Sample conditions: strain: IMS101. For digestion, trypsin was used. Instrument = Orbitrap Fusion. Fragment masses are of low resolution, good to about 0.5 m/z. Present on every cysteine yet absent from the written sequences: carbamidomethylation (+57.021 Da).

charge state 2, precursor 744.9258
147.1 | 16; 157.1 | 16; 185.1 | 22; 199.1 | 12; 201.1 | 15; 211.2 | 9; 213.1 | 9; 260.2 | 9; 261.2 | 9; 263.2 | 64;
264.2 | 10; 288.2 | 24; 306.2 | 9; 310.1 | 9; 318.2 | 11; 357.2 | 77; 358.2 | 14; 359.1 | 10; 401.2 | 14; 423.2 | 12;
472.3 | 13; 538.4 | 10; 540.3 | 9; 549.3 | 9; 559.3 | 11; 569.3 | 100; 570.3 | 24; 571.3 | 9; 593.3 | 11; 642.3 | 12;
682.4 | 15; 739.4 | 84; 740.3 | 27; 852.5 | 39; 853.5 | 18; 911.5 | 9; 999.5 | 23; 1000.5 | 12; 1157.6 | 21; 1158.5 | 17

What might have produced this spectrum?
LAFGTFIGLPDPIK (0.99)

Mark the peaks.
{"y1": 147.1, "a2": 157.1, "b2": 185.1, "y2": 260.2, "y3": 357.2, "y3 M+1": 358.2, "y4": 472.3, "y5": 569.3, "y5 M+1": 570.3, "y6": 682.4, "y7": 739.4, "y7 M+1": 740.3, "y8": 852.5, "y8 M+1": 853.5, "y9": 999.5, "y9 M+1": 1000.5, "y11": 1157.6, "y11 M+1": 1158.5}

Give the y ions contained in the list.
y1, y2, y3, y4, y5, y6, y7, y8, y9 and y11.

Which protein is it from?
GCN5-related N-acetyltransferase (Tery_3397, Q10Z26), residues 23 to 36.

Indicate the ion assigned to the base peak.
You are looking at y5 at m/z 569.3, which corresponds to the last 5 residues (PDPIK), charge 1+.